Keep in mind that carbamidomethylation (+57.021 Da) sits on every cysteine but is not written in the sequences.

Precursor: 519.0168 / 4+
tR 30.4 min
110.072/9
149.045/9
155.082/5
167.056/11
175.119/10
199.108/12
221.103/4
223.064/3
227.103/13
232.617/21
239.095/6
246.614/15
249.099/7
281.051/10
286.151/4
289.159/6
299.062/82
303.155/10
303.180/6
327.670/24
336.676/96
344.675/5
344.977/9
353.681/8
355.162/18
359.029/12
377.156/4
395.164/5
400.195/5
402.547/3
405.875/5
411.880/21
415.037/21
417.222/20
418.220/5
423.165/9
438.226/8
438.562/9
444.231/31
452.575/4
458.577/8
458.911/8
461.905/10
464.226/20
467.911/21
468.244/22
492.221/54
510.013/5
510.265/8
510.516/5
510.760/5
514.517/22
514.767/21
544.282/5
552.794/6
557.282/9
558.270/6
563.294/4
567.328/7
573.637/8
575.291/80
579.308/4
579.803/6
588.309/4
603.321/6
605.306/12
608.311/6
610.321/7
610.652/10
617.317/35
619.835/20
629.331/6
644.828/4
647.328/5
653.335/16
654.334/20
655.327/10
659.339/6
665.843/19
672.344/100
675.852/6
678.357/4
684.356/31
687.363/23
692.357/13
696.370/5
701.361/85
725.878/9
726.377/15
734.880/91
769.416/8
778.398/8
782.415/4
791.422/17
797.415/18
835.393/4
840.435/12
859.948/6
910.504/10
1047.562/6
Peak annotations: [(110.072, "H immonium"), (155.082, "PG internal"), (175.119, "y(1)"), (199.108, "a(2)"), (227.103, "b(2)"), (246.614, "b(4)^2"), (286.151, "y(2)-NH3"), (303.155, "b(5)^2"), (303.180, "y(2)"), (327.670, "y(6)-H2O^2"), (336.676, "y(6)^2"), (344.675, "b(6)-H2O^2"), (353.681, "b(6)^2"), (355.162, "b(3)"), (400.195, "y(3)-NH3"), (411.880, "b(10)^3"), (417.222, "y(3)"), (444.231, "b(11)^3"), (464.226, "a(4)"), (467.911, "b(12)^3"), (468.244, "b(12)^3 13C"), (492.221, "b(4)"), (514.517, "parent-H2O^4"), (514.767, "parent-NH3^4"), (544.282, "b(9)-NH3^2"), (552.794, "b(9)^2"), (557.282, "y(5)-H2O"), (563.294, "y(10)^2"), (573.637, "y(15)^3"), (575.291, "y(5)"), (605.306, "b(5)"), (608.311, "b(10)-H2O^2"), (617.317, "b(10)^2"), (619.835, "y(11)^2"), (654.334, "y(6)-H2O"), (659.339, "y(17)^3"), (665.843, "b(11)^2"), (672.344, "y(6)"), (684.356, "y(12)^2"), (692.357, "b(12)-H2O^2"), (701.361, "b(12)^2"), (725.878, "y(13)-H2O^2"), (726.377, "y(13)-H2O^2 13C"), (734.880, "y(13)^2"), (778.398, "b(14)^2"), (782.415, "y(14)-H2O^2"), (791.422, "y(14)^2"), (835.393, "b(7)"), (840.435, "y(8)"), (859.948, "y(15)^2")]
Best candidate: PEQHLTELREPAPGTNQR
Est. probability: 0.99
Elemental formula: C87H141N29O30; Calculated mass: 2072.0399 Da; Precursor error: -0.9 ppm; Matched intensity: 70%; Cleavages seen: 17 of 17; Protein match: COP9 signalosome complex subunit 7a (COPS7A, Q9UBW8); Position in protein: 235-252; Observed mass: 2072.038 Da; Stretches of unproven order: none

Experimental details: The sample comes from Homo sapiens. The data were collected using HCD fragmentation.